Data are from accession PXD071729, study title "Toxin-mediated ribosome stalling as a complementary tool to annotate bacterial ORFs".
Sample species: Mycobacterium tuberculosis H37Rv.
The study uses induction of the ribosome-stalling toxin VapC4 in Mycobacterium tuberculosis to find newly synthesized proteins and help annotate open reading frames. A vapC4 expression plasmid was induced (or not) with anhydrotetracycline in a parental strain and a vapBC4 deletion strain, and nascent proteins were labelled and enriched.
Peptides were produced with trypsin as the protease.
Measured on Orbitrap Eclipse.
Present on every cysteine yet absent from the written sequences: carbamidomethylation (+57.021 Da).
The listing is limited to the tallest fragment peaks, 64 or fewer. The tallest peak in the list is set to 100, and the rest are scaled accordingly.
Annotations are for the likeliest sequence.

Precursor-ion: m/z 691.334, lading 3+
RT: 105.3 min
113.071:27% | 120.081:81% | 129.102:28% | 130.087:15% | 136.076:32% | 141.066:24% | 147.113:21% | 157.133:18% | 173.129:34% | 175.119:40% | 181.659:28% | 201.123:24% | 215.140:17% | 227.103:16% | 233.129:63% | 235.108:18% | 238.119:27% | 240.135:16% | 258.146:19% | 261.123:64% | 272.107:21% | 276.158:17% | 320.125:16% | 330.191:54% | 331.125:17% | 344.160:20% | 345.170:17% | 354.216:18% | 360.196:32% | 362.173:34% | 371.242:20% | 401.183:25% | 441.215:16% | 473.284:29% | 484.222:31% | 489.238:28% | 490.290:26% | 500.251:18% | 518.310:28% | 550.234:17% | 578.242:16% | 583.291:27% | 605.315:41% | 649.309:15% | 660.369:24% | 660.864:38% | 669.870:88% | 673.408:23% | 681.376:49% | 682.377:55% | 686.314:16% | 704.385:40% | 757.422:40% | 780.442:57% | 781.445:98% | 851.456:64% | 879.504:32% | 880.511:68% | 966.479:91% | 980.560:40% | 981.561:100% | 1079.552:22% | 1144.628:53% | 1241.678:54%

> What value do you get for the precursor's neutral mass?
First m/z − 1.00728, then × 3: 2070.980 Da.

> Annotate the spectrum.
147.113 (y1); 276.158 (y2); 490.290 (y4); 605.315 (y5); 704.385 (y6); 851.456 (y7); 966.479 (y8); 1079.552 (y9); 550.234 (b5); 649.309 (b6); 129.102 (y1-18); 130.087 (y1-17); 258.146 (y2-18); 272.107 (b3-18); 360.196 (internal PYV); 362.173 (internal DFV); 489.238 (internal PYVE); 120.081 (imm F); 136.076 (imm Y)

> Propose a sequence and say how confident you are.
1. MSAPYVEGASIDFVDTIEK (99%)

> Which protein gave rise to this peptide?
Protein Rv2204c (Rv2204c, P9WMN5), residues 79 to 97.